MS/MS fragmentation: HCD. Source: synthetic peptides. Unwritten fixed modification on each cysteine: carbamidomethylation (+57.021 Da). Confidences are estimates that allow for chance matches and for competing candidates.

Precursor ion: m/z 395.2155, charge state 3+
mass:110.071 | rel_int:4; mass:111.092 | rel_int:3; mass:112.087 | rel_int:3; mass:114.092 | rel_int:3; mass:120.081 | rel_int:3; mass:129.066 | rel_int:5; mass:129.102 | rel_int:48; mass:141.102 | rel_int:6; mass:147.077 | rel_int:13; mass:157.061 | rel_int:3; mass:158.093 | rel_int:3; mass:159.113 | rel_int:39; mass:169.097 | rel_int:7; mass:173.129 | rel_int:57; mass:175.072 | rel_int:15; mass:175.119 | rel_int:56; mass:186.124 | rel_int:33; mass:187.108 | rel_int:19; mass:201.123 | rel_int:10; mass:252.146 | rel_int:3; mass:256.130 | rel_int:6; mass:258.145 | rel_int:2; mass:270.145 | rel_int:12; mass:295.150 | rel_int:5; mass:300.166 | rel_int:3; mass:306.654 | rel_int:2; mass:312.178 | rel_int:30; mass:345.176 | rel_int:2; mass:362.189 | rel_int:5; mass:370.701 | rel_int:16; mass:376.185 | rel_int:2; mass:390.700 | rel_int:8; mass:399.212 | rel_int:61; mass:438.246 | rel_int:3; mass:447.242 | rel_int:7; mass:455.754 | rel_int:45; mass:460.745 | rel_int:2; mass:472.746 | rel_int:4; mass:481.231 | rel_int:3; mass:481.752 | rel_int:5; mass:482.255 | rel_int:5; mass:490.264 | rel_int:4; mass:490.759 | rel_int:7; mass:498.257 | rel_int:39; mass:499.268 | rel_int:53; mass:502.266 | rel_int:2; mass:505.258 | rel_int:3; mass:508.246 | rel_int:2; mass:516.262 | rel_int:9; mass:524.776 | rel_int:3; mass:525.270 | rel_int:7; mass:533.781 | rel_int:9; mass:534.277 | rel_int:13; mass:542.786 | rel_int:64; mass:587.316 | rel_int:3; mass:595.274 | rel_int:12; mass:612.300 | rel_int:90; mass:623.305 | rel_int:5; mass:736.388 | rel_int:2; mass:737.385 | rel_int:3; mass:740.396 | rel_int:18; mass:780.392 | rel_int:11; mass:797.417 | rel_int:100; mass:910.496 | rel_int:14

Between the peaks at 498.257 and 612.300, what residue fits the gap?
The observed gap, 114.043, agrees with the residue mass of asparagine (N), 114.043.

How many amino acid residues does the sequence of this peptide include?
10 residues in total.

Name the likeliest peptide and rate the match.
VSSLGKNWHR
Confidence: confident

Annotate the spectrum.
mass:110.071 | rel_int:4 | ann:Imm-H; mass:111.092 | rel_int:3 | ann:unassigned; mass:112.087 | rel_int:3 | ann:Imm-R-NH3; mass:114.092 | rel_int:3 | ann:unassigned; mass:120.081 | rel_int:3 | ann:unassigned; mass:129.066 | rel_int:5 | ann:unassigned; mass:129.102 | rel_int:48 | ann:unassigned; mass:141.102 | rel_int:6 | ann:unassigned; mass:147.077 | rel_int:13 | ann:SS-CO internal; mass:157.061 | rel_int:3 | ann:SS-H2O internal; mass:158.093 | rel_int:3 | ann:y1-NH3; mass:159.113 | rel_int:39 | ann:a2; mass:169.097 | rel_int:7 | ann:b2-H2O; mass:173.129 | rel_int:57 | ann:SL-CO internal; mass:175.072 | rel_int:15 | ann:SS internal; mass:175.119 | rel_int:56 | ann:y1; mass:186.124 | rel_int:33 | ann:GK internal; mass:187.108 | rel_int:19 | ann:b2; mass:201.123 | rel_int:10 | ann:SL internal; mass:252.146 | rel_int:3 | ann:unassigned; mass:256.130 | rel_int:6 | ann:b3-H2O; mass:258.145 | rel_int:2 | ann:SLG internal; mass:270.145 | rel_int:12 | ann:unassigned; mass:295.150 | rel_int:5 | ann:y2-NH3; mass:300.166 | rel_int:3 | ann:GKN internal; mass:306.654 | rel_int:2 | ann:y4++; mass:312.178 | rel_int:30 | ann:y2; mass:345.176 | rel_int:2 | ann:SSLG internal; mass:362.189 | rel_int:5 | ann:y5-NH3++; mass:370.701 | rel_int:16 | ann:y5++; mass:376.185 | rel_int:2 | ann:unassigned; mass:390.700 | rel_int:8 | ann:y6-NH3++; mass:399.212 | rel_int:61 | ann:y6++; mass:438.246 | rel_int:3 | ann:unassigned; mass:447.242 | rel_int:7 | ann:y7-NH3++; mass:455.754 | rel_int:45 | ann:y7++; mass:460.745 | rel_int:2 | ann:unassigned; mass:472.746 | rel_int:4 | ann:unassigned; mass:481.231 | rel_int:3 | ann:y3-NH3; mass:481.752 | rel_int:5 | ann:unassigned; mass:482.255 | rel_int:5 | ann:unassigned; mass:490.264 | rel_int:4 | ann:y8-H2O++; mass:490.759 | rel_int:7 | ann:y8-NH3++; mass:498.257 | rel_int:39 | ann:y3; mass:499.268 | rel_int:53 | ann:y8++; mass:502.266 | rel_int:2 | ann:unassigned; mass:505.258 | rel_int:3 | ann:unassigned; mass:508.246 | rel_int:2 | ann:unassigned; mass:516.262 | rel_int:9 | ann:unassigned; mass:524.776 | rel_int:3 | ann:unassigned; mass:525.270 | rel_int:7 | ann:unassigned; mass:533.781 | rel_int:9 | ann:y9-H2O++; mass:534.277 | rel_int:13 | ann:y9-NH3++; mass:542.786 | rel_int:64 | ann:y9++; mass:587.316 | rel_int:3 | ann:unassigned; mass:595.274 | rel_int:12 | ann:y4-NH3; mass:612.300 | rel_int:90 | ann:y4; mass:623.305 | rel_int:5 | ann:unassigned; mass:736.388 | rel_int:2 | ann:unassigned; mass:737.385 | rel_int:3 | ann:unassigned; mass:740.396 | rel_int:18 | ann:y5; mass:780.392 | rel_int:11 | ann:y6-NH3; mass:797.417 | rel_int:100 | ann:y6; mass:910.496 | rel_int:14 | ann:y7

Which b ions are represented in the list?
b2.

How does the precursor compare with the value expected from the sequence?
With a calculated m/z of 395.2159, the error comes to -0.9 ppm.